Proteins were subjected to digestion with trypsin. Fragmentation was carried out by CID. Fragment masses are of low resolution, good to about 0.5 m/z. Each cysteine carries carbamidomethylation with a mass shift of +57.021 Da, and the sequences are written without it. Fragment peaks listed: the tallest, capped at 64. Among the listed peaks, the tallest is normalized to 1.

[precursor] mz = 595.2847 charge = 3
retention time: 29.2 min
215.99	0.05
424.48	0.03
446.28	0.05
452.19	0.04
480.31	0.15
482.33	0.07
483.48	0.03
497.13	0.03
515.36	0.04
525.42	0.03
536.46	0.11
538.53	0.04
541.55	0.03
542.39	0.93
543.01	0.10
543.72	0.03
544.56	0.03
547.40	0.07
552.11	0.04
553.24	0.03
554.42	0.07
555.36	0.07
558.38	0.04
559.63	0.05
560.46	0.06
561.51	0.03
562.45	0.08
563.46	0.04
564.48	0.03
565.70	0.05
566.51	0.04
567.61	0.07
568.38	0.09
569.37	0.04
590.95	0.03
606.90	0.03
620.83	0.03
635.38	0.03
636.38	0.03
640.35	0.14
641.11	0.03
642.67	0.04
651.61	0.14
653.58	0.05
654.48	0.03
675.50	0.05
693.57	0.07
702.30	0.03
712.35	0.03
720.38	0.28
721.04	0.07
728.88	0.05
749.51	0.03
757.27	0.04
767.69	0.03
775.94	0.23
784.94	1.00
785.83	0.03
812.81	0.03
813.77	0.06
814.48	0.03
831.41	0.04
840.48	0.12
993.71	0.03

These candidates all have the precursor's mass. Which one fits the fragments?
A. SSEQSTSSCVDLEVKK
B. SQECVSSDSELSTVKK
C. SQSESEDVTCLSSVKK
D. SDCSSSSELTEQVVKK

SQECVSSDSELSTVKK, option B. Looking at matched b and y ions, we get 0 for A, 9 for B, 3 for C and 2 for D.

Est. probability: 99%
Labelled peaks: y_5+ = 562.45, y_6+ +L = 675.50, y_11++ = 590.95, y_12++ +V = 640.35, y_13++ +C = 720.38, y_14++ +E = 784.94, y_14-H2O++ = 775.94